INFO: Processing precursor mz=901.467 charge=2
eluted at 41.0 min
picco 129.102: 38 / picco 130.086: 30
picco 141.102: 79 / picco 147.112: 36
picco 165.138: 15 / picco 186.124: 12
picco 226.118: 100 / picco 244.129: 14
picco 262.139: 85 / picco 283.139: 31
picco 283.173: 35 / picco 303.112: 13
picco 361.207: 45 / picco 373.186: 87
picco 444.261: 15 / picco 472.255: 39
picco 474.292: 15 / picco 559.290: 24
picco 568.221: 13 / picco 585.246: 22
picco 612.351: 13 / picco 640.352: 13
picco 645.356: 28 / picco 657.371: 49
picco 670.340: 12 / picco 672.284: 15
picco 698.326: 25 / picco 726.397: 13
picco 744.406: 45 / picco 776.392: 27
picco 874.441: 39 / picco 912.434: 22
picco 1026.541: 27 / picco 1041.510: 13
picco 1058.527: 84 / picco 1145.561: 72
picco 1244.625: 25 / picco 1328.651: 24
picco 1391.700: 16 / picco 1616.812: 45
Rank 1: (cam)-KPQFVSPGQMGNIVDK
Estimated confidence: moderate, 80%
Lower-ranked matches: K(cam)PQFVSPGQMGNIVDK [very low, 10%]
The peaks do not settle the modification site.
Source protein: 2-dehydro-3-deoxyphosphooctonate aldolase (kdsA, Q8XDE7)
Species: Escherichia coli
Observed mass: 1800.919 Da
Annotation, assuming the first:
mz,ion
226.12,internal-PQ
373.19,internal-PQF
262.14,y2
1058.53,y10
1145.56,y11
657.37,b5
744.41,b6
361.21,y3
1616.81,y15
472.26,internal-PQFV
129.10,y1-H2O
147.11,y1
283.17,b2
283.14,internal-PGQ
130.09,y1-NH3
645.36,y6
1026.54,b9
776.39,y7
1244.63,y12
1328.65,b12
559.29,internal-PQFVS
585.25,internal-PGQMGN
1391.70,y13
474.29,y4
244.13,y2-H2O
726.40,b6-H2O
1041.51,y10-NH3
303.11,internal-MGN
640.35,b5-NH3
186.12,b1

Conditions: The sample was obtained from Escherichia coli. Digestion: trypsin. Instrument and fragmentation method: Q Exactive, HCD.